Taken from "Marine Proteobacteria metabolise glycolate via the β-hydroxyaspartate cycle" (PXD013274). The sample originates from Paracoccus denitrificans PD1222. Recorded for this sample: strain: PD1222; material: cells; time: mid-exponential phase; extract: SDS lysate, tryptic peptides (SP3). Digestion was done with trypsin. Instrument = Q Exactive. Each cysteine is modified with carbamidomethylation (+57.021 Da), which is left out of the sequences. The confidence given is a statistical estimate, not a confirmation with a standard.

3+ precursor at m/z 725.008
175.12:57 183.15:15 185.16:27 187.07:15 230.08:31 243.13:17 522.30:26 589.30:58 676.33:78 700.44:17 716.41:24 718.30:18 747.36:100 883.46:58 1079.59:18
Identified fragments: 175.12 = y1 | 230.08 = b3 | 522.30 = y4 | 589.30 = y10-NH3^2 | 883.46 = y7 | 1079.59 = y9
Best hit: DGGFPPFNM(+15.99)DPVDFVALYR (highly likely, 90%)
Monoisotopic mass: 2171.9986 Da; Backbone bonds with an ion: 5 of 18; Protein match: Protein-export protein SecB (secB, A1B5S4); Observed mass: 2172.002 Da